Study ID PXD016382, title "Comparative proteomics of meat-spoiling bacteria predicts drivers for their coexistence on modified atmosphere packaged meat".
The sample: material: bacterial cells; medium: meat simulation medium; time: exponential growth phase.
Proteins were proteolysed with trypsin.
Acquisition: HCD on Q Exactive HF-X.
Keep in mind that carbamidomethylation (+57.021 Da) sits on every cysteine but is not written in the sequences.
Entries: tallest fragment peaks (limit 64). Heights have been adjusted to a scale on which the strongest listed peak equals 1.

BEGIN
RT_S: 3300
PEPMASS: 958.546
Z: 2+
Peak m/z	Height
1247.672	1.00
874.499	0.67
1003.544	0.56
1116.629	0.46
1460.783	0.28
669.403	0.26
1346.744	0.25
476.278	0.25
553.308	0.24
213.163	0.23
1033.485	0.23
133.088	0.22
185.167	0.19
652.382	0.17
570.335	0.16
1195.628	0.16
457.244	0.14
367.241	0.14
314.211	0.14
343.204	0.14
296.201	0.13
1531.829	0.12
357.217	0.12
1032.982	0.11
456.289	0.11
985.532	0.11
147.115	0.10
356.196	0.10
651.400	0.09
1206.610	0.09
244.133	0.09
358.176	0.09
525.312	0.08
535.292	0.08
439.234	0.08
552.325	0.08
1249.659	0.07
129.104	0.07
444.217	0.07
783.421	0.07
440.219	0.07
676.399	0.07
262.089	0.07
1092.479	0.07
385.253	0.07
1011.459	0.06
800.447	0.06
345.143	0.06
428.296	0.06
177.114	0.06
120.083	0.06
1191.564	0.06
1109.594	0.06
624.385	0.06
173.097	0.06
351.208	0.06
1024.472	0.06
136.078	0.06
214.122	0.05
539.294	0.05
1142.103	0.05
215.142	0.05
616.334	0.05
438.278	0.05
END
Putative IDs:
  VLTAANVMIEPTTVSLEK (90%)
Elemental formula: C84H146N20O28S; Matched intensity: 72%; Backbone bonds with an ion: 12 of 17; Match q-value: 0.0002; Protein match: Quaternary amine transport ATP-binding protein (RAK27_16970, A0AAW9KDZ1); Taxon: Carnobacterium maltaromaticum; Neutral mass: 1915.077 Da; Stretches of unproven order: V1-L2, P11-T12, T13-V14, S15-E17
Fragment ions:
  147.12 y1
  476.28 y4
  676.40 y6
  874.50 y8
  1003.54 y9
  1116.63 y10
  1247.67 y11
  1346.74 y12
  1460.78 y13
  1531.83 y14
  213.16 b2
  314.21 b3
  385.25 b4
  456.29 b5
  570.34 b6
  669.40 b7
  800.45 b8
  129.10 y1-H2O
  985.53 y9-H2O
  296.20 b3-H2O
  367.24 b4-H2O
  438.28 b5-H2O
  552.33 b6-H2O
  553.31 b6-NH3
  652.38 b7-NH3
  783.42 b8-NH3
  185.17 a2
  428.30 a5
  214.12 internal-NV
  215.14 internal-LT
  244.13 internal-TAA
  356.20 internal-AANV
  357.22 internal-LTAA
  358.18 internal-TAAN